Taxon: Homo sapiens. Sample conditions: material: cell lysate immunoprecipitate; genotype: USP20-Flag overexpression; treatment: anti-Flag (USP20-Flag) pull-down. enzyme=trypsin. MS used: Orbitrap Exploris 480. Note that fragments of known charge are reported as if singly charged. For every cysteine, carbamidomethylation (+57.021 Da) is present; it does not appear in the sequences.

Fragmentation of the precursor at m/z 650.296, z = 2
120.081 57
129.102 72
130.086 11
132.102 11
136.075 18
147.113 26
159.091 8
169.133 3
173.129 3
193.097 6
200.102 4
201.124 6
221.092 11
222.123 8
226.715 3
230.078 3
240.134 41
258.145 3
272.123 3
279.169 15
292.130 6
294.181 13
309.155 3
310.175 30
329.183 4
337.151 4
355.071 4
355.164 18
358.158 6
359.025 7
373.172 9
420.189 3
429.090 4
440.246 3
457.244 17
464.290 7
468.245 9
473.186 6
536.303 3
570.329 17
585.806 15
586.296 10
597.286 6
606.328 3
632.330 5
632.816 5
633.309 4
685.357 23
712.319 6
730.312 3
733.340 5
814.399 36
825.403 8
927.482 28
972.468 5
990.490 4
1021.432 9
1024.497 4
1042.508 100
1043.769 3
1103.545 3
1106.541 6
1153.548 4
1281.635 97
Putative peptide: GYAQQDTQEFL (0.60); or something else (0.40)
Precursor neutral mass: 1298.577 Da
Identified fragments: 120.081 is immonium F, 136.075 is immonium Y, 279.169 is y2, 221.092 is b2, 132.102 is y1, 1021.432 is b9, 193.097 is a2, 292.130 is b3, 420.189 is b4